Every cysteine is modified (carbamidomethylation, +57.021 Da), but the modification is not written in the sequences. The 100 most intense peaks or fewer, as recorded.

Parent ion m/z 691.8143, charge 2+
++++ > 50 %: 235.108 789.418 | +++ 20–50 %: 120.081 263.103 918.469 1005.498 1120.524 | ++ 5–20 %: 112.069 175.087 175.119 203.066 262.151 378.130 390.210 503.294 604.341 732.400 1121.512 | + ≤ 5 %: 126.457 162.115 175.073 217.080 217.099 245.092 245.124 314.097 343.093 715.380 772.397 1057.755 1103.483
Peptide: DFDSEGQTLQSR (99%)
Modifications: none
Elemental formula: C56H87N17O24
Calculated monoisotopic mass: 1381.6110 Da
Matched intensity: 90%
Bonds covered: 10 of 11
Order not shown by the fragments: D1-F2
Fragment ions: imm. F = 120.081; int(DS-CO) = 175.073; y1 = 175.119; int(DS) = 203.066; int(SE) = 217.080; a2 = 235.108; b2-H2O = 245.092; y2-NH3 = 245.124; y2 = 262.151; b2 = 263.103; b3 = 378.130; y3 = 390.210; y4 = 503.294; y5 = 604.341; y6-NH3 = 715.380; y6 = 732.400; y7-NH3 = 772.397; y7 = 789.418; y8 = 918.469; y9 = 1005.498; y10 = 1120.524

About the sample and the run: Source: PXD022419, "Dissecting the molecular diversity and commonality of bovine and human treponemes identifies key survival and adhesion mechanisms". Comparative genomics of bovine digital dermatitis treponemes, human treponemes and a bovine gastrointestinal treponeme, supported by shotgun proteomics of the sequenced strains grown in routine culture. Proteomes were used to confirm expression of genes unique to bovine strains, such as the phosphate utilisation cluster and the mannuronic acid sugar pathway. Sample conditions: organism: Treponema pedis; material: cell pellet. Digestion was done with trypsin. MS/MS acquired on Q Exactive.